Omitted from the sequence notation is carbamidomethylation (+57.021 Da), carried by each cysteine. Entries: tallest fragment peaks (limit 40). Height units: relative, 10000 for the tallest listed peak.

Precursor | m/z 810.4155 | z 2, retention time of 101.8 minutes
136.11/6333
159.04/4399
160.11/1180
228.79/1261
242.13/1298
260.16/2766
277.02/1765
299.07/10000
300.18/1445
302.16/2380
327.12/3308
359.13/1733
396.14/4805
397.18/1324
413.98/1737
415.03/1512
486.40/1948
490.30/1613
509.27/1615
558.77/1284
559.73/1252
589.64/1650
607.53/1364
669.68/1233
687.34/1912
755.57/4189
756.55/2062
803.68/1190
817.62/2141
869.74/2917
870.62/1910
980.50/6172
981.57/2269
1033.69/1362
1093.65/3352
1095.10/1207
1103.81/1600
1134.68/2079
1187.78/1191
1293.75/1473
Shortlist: {"YYSIIYDLVDDIK": "almost certain"}
PTMs: none
Monoisotopic mass: 1618.8130 Da
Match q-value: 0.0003
From protein: Translation initiation factor IF-2 (infB, A0A2N9AQR3)
Protein positions: 867-879
Organism: Methylorubrum extorquens
Residues whose order the peaks leave open: D7-V9, I12-K13
Matched peaks:
| m/z | ion |
|---|---|
| 260.16 | y2 |
| 490.30 | y4 |
| 817.62 | y7 |
| 980.50 | y8 |
| 1093.65 | y9 |
| 1293.75 | y11 |
| 327.12 | b2 |
| 413.98 | b3 |
| 242.13 | y2-H2O |
| 396.14 | b3-H2O |
| 509.27 | b4-H2O |
| 299.07 | a2 |
| 397.18 | b3-H2O isotope |
| 981.57 | y8 isotope |

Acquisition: Organism(s): Methylorubrum extorquens PA1. Sample details: strain: PA1; material: bacterial cells. Cleavage enzyme: trypsin. The instrument was Orbitrap Fusion, and the fragmentation method was HCD. Low-resolution MS/MS; allow 0.5 m/z on fragment masses.